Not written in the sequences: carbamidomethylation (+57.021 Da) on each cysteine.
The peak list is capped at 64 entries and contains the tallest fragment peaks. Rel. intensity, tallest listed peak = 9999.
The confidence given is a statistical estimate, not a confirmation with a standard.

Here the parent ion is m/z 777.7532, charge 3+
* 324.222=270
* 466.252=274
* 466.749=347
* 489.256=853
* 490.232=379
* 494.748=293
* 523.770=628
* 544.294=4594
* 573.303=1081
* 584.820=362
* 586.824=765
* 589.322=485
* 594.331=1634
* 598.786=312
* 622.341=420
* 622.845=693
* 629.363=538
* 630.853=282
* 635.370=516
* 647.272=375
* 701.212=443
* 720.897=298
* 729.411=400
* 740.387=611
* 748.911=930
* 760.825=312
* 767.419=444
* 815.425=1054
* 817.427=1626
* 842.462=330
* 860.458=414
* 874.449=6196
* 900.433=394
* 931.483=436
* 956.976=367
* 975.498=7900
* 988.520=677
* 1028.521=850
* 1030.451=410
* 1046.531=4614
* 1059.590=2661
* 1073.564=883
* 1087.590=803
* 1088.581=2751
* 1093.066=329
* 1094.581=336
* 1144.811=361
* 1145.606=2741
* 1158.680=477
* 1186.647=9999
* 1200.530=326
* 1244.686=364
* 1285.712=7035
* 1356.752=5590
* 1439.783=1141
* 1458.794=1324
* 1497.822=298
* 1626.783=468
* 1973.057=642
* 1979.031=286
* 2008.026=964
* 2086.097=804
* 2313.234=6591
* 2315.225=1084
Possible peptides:
* LPLVGGHEGAGVVVATGDLVEDVK (prob. 99%)
Modified residues: none
Precursor mass error: -4.5 ppm
Explained intensity: 72%
Cleavages seen: 14 of 23
Order not fixed by the main ion series: L1-L3, V4-G9, V20-D22
What each peak is: b13 = 1186.647, y9 = 975.498, b14 = 1285.712, y8 = 874.449, b15 = 1356.752, y10 = 1046.531, b12(2+) = 544.294, y11 = 1145.606, a12 = 1059.590, y7 = 817.427, b16-H2O = 1439.783, y11(2+) = 573.303, b18(2+) = 815.425, y21 = 2008.026, b17-H2O(2+) = 748.911, y10-H2O = 1028.521, b22 = 2086.097, b12 = 1087.590, y12(2+) = 622.845, b11 = 988.520, y10(2+) = 523.770, y5 = 589.322, b10 = 931.483, b9 = 860.458, b16(2+) = 729.411, y12 = 1244.686, b13-H2O(2+) = 584.820, b9-H2O = 842.462, b23(2+) = 1093.066, b10(2+) = 466.252, b3 = 324.222

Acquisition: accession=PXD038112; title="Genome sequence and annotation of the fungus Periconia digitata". The sample under study is from Periconia digitata. Recorded for this sample: strain: Y3 (CNCM I-4278); material: mycelium. The digestion used trypsin. Acquired on timsTOF Pro.